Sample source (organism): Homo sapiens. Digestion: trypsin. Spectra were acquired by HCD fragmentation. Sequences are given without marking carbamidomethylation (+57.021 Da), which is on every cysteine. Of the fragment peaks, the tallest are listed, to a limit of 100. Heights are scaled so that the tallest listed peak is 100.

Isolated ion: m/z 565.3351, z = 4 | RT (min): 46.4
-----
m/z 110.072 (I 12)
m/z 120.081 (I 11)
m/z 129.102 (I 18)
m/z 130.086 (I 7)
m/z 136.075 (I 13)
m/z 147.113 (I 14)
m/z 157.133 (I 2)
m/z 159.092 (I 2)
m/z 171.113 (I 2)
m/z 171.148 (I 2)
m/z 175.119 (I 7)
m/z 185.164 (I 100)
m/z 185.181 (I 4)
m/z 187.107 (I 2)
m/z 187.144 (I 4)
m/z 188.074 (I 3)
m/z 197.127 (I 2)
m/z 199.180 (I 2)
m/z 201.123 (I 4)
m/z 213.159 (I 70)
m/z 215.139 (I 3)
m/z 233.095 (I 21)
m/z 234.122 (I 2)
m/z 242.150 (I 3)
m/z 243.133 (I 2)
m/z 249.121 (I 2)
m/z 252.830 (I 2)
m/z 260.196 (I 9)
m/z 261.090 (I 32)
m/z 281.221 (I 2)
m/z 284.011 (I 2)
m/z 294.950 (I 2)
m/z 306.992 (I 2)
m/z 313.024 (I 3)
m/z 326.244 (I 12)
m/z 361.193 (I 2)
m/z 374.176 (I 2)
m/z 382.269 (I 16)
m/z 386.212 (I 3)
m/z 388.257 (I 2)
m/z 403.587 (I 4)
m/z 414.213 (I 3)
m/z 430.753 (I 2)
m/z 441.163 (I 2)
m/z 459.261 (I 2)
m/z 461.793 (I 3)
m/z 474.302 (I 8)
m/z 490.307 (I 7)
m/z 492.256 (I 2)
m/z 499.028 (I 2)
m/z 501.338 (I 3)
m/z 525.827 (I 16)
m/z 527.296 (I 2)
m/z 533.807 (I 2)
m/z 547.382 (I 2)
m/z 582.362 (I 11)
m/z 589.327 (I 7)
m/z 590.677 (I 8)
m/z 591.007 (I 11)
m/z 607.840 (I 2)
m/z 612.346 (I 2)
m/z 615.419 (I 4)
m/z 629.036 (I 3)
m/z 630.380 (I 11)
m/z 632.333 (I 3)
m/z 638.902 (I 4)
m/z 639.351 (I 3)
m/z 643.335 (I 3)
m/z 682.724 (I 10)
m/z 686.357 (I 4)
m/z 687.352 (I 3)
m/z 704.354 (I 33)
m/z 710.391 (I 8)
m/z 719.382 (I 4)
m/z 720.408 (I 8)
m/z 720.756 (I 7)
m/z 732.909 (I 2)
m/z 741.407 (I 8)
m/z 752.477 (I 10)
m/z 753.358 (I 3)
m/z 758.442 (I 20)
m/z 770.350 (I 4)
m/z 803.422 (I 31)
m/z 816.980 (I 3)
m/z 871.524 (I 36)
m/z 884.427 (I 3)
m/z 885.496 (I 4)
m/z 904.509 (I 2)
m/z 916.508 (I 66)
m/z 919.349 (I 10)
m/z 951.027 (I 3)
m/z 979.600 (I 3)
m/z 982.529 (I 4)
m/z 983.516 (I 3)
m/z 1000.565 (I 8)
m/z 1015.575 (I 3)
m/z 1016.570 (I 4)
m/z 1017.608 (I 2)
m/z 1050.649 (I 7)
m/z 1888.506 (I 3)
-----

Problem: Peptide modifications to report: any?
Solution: None to report.

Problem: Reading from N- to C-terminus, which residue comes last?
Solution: Lysine, written K.

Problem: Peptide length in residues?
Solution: Length: 21 residues.

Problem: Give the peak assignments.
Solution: a2 = 185.16, b2 = 213.16, y1-H2O = 129.10, y11(2+) = 525.83, y1 = 147.11, immonium Y = 136.08, immonium H = 110.07, y17(3+) 13C = 591.01, y12(2+) = 582.36, y19(3+) = 682.72, y7 = 752.48, y2 = 260.20, y17(3+) = 590.68, y20(3+) = 720.41, y11 = 1050.65, y1-NH3 = 130.09, y10(2+) = 490.31, y17(2+) = 885.50, b8 = 982.53, y6 = 615.42, y13(2+) = 638.90, y16(2+) = 816.98, int. LAG = 242.15, y10 = 979.60, int. YLH = 414.21, y9(2+) = 461.79, int. LYLH = 527.30

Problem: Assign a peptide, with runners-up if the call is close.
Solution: VLYLHNNQLLAGGLHAGKVIK
P(correct): 0.99
Other candidates: -

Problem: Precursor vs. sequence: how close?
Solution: The calculated value is m/z 565.3338, and the resulting error is +2.4 ppm.

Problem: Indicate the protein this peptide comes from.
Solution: Interleukin-36 receptor antagonist protein (IL36RN, Q9UBH0), residues 18 to 38.

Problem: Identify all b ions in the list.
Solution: b2 and b8.

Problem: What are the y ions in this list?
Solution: y1, y2, y6, y7, y9, y10, y11, y12, y13, y16, y17, y19 and y20.